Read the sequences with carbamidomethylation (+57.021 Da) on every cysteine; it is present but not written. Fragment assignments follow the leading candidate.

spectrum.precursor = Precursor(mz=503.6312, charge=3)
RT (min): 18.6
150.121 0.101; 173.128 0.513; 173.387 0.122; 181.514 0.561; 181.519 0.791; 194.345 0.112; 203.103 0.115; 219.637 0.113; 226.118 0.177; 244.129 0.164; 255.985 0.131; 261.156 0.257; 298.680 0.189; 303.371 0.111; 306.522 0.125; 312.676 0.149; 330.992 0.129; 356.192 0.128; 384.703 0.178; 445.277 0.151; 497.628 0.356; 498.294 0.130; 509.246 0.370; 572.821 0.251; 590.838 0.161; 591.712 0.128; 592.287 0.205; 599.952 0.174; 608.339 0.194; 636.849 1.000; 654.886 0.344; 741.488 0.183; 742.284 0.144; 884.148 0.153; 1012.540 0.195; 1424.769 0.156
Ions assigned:
y7: 741.49
y12²⁺: 590.84
y13²⁺: 654.89
b6²⁺: 312.68
b7²⁺: 356.19
b8²⁺: 384.70
a2: 173.13
parent-H2O³⁺: 497.63
Rank 1: SLKGTHSGPVLTLAK
Certainty: good, 90%
PTMs: none
Formula: C67H117N19O20
Mass error: -0.3 ppm
Matched intensity: 24%
Bonds covered: 5 of 14
Precursor neutral mass: 1507.872 Da

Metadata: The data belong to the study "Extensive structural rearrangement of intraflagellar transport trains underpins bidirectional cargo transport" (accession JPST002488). The material is from Chlamydomonas reinhardtii. The sample: strain: CC-4422 (dhc1b-3, mt+); genotype: dhc1b-3 temperature-sensitive dynein-2 heavy chain mutant; material: cilia; treatment: 34 °C for 10 hours, in situ DSSO cross-linking; medium: Tris-acetate-phosphate (TAP); extract: DSSO cross-linked peptides, size exclusion chromatography fraction; fraction: SEC C4. Peptides were generated by digestion with trypsin. Note that the instrument was Orbitrap Eclipse.